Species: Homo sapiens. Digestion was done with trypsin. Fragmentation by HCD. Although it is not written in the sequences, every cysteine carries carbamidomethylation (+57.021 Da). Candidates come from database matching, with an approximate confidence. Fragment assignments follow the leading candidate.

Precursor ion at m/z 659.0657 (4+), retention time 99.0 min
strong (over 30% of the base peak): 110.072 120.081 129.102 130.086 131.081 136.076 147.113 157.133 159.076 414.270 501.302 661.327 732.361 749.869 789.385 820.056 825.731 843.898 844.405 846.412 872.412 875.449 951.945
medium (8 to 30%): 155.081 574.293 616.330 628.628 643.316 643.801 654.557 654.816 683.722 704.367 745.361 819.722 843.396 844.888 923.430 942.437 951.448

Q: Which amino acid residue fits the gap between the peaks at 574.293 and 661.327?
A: For a gap of 87.034, the match is serine (S), with residue mass 87.032.

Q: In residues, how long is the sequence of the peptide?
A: 25 residues in total.

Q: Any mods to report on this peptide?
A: No modifications to list.

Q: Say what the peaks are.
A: 147.113 = y1+ | 414.270 = y4+ | 501.302 = y5+ | 616.330 = y6+ | 846.412 = y8+ | 749.869 = y12++ | 843.898 = y14++ | 872.412 = y15++ | 951.448 = y17++ | 825.731 = y23+++ | 159.076 = b2+ | 574.293 = b6+ | 661.327 = b7+ | 732.361 = b8+ | 789.385 = b9+ | 129.102 = y1-H2O+ | 130.086 = y1-NH3+ | 942.437 = y17-H2O++ | 643.316 = b7-H2O+ | 131.081 = a2+ | 704.367 = a8+ | 654.557 = precursor-H2O++++ | 654.816 = precursor-NH3++++ | 155.081 = internal PG | 120.081 = imm(F) | 136.076 = imm(Y) | 844.405 = y14++ iso1 | 951.945 = y17++ iso1

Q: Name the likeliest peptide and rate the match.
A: SAGRTTSAGTGGMWRFYTEDSPGLK (0.99)

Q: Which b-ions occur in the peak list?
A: b2, b6, b7, b8 and b9.

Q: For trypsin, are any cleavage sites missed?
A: 2 missed, following R4 and R15.

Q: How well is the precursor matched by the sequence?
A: The calculated m/z comes out at 659.0658, for an error of -0.1 ppm.